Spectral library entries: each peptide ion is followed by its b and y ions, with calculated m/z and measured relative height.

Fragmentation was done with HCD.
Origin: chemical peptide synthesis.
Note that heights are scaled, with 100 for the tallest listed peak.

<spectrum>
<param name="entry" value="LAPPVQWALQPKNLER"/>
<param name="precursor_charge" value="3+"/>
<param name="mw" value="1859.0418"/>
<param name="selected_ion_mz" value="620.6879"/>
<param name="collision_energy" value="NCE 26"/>
<peaks>
<pt mass="175.119" intensity="4" label="y1"/>
<pt mass="185.128" intensity="15" label="b2"/>
<pt mass="282.181" intensity="1" label="b3"/>
<pt mass="304.162" intensity="1" label="y2"/>
<pt mass="378.722" intensity="9" label="y6(2+)"/>
<pt mass="531.289" intensity="4" label="y4"/>
<pt mass="534.812" intensity="1" label="y9(2+)"/>
<pt mass="627.851" intensity="4" label="y10(2+)"/>
<pt mass="691.881" intensity="7" label="y11(2+)"/>
<pt mass="741.415" intensity="6" label="y12(2+)"/>
<pt mass="756.436" intensity="16" label="y6"/>
<pt mass="789.941" intensity="40" label="y13(2+)"/>
<pt mass="792.440" intensity="7" label="b7"/>
<pt mass="838.468" intensity="100" label="y14(2+)"/>
<pt mass="884.495" intensity="1" label="y7"/>
<pt mass="1068.616" intensity="1" label="y9"/>
</peaks>
</spectrum>

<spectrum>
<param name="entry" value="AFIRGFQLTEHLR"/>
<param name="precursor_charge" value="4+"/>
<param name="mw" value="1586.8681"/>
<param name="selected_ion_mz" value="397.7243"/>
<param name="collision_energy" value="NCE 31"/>
<peaks>
<pt mass="175.119" intensity="29" label="y1"/>
<pt mass="213.135" intensity="21" label="y3(2+)"/>
<pt mass="219.113" intensity="9" label="b2"/>
<pt mass="277.656" intensity="5" label="y4(2+)"/>
<pt mass="288.203" intensity="23" label="y2"/>
<pt mass="328.180" intensity="17" label="y5(2+)"/>
<pt mass="384.722" intensity="7" label="y6(2+)"/>
<pt mass="419.567" intensity="2" label="y10(3+)"/>
<pt mass="425.262" intensity="61" label="y3"/>
<pt mass="457.261" intensity="20" label="y11(3+)"/>
<pt mass="488.298" intensity="1" label="b4"/>
<pt mass="506.284" intensity="8" label="y12(3+)"/>
<pt mass="545.319" intensity="2" label="b5"/>
<pt mass="554.305" intensity="62" label="y4"/>
<pt mass="628.847" intensity="6" label="y10(2+)"/>
<pt mass="655.352" intensity="100" label="y5"/>
<pt mass="685.389" intensity="4" label="y11(2+)"/>
<pt mass="692.388" intensity="2" label="b6"/>
<pt mass="768.436" intensity="27" label="y6"/>
<pt mass="820.446" intensity="1" label="b7"/>
<pt mass="896.495" intensity="2" label="y7"/>
</peaks>
</spectrum>

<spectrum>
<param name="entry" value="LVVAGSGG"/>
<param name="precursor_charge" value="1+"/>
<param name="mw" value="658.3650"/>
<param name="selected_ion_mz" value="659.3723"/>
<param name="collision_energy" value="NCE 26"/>
<peaks>
<pt mass="133.061" intensity="3" label="y2"/>
<pt mass="213.160" intensity="68" label="b2"/>
<pt mass="220.093" intensity="16" label="y3"/>
<pt mass="277.114" intensity="20" label="y4"/>
<pt mass="312.228" intensity="100" label="b3"/>
<pt mass="348.151" intensity="99" label="y5"/>
<pt mass="383.265" intensity="54" label="b4"/>
<pt mass="440.287" intensity="30" label="b5"/>
<pt mass="447.220" intensity="89" label="y6"/>
<pt mass="527.319" intensity="32" label="b6"/>
<pt mass="546.288" intensity="4" label="y7"/>
<pt mass="584.340" intensity="13" label="b7"/>
</peaks>
</spectrum>

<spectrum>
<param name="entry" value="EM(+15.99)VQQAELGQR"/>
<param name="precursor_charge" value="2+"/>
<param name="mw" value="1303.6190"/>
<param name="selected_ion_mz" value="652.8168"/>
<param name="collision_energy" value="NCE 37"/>
<peaks>
<pt mass="175.119" intensity="33" label="y1"/>
<pt mass="277.085" intensity="64" label="b2"/>
<pt mass="303.178" intensity="7" label="y2"/>
<pt mass="360.199" intensity="54" label="y3"/>
<pt mass="376.154" intensity="11" label="b3"/>
<pt mass="465.244" intensity="1" label="y8(2+)"/>
<pt mass="473.283" intensity="71" label="y4"/>
<pt mass="504.212" intensity="2" label="b4"/>
<pt mass="602.326" intensity="46" label="y5"/>
<pt mass="673.363" intensity="100" label="y6"/>
<pt mass="703.308" intensity="1" label="b6"/>
<pt mass="801.421" intensity="91" label="y7"/>
<pt mass="929.480" intensity="74" label="y8"/>
<pt mass="1028.548" intensity="68" label="y9"/>
</peaks>
</spectrum>

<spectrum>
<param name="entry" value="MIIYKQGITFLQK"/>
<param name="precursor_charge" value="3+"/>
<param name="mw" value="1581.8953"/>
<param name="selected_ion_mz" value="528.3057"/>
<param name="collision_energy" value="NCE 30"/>
<peaks>
<pt mass="147.113" intensity="24" label="y1"/>
<pt mass="245.132" intensity="58" label="b2"/>
<pt mass="275.171" intensity="18" label="y2"/>
<pt mass="358.216" intensity="4" label="b3"/>
<pt mass="388.255" intensity="17" label="y3"/>
<pt mass="531.819" intensity="73" label="y9(2+)"/>
<pt mass="535.324" intensity="20" label="y4"/>
<pt mass="613.351" intensity="69" label="y10(2+)"/>
<pt mass="636.372" intensity="50" label="y5"/>
<pt mass="669.893" intensity="100" label="y11(2+)"/>
<pt mass="726.435" intensity="35" label="y12(2+)"/>
<pt mass="749.456" intensity="8" label="y6"/>
<pt mass="806.477" intensity="64" label="y7"/>
<pt mass="834.454" intensity="3" label="b7"/>
<pt mass="934.536" intensity="57" label="y8"/>
<pt mass="1062.631" intensity="31" label="y9"/>
<pt mass="1225.694" intensity="10" label="y10"/>
</peaks>
</spectrum>

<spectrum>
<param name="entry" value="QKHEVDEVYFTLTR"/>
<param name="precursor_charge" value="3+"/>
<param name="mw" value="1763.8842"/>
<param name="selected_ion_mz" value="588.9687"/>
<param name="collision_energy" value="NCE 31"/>
<peaks>
<pt mass="175.119" intensity="9" label="y1"/>
<pt mass="245.653" intensity="1" label="y4(2+)"/>
<pt mass="257.161" intensity="1" label="b2"/>
<pt mass="276.167" intensity="9" label="y2"/>
<pt mass="311.669" intensity="1" label="b5(2+)"/>
<pt mass="319.187" intensity="4" label="y5(2+)"/>
<pt mass="369.182" intensity="4" label="b6(2+)"/>
<pt mass="389.251" intensity="22" label="y3"/>
<pt mass="394.220" intensity="1" label="b3"/>
<pt mass="400.719" intensity="4" label="y6(2+)"/>
<pt mass="433.704" intensity="14" label="b7(2+)"/>
<pt mass="450.253" intensity="1" label="y7(2+)"/>
<pt mass="483.238" intensity="16" label="b8(2+)"/>
<pt mass="490.298" intensity="81" label="y4"/>
<pt mass="523.262" intensity="2" label="b4"/>
<pt mass="564.770" intensity="6" label="b9(2+)"/>
<pt mass="622.331" intensity="4" label="b5"/>
<pt mass="637.367" intensity="100" label="y5"/>
<pt mass="686.343" intensity="1" label="y11(2+)"/>
<pt mass="688.828" intensity="1" label="b11(2+)"/>
<pt mass="737.358" intensity="3" label="b6"/>
<pt mass="754.873" intensity="1" label="y12(2+)"/>
<pt mass="800.430" intensity="78" label="y6"/>
<pt mass="818.920" intensity="1" label="y13(2+)"/>
<pt mass="866.400" intensity="9" label="b7"/>
<pt mass="899.499" intensity="7" label="y7"/>
<pt mass="965.469" intensity="10" label="b8"/>
<pt mass="1028.541" intensity="3" label="y8"/>
<pt mass="1128.532" intensity="2" label="b9"/>
<pt mass="1143.568" intensity="2" label="y9"/>
<pt mass="1242.636" intensity="1" label="y10"/>
</peaks>
</spectrum>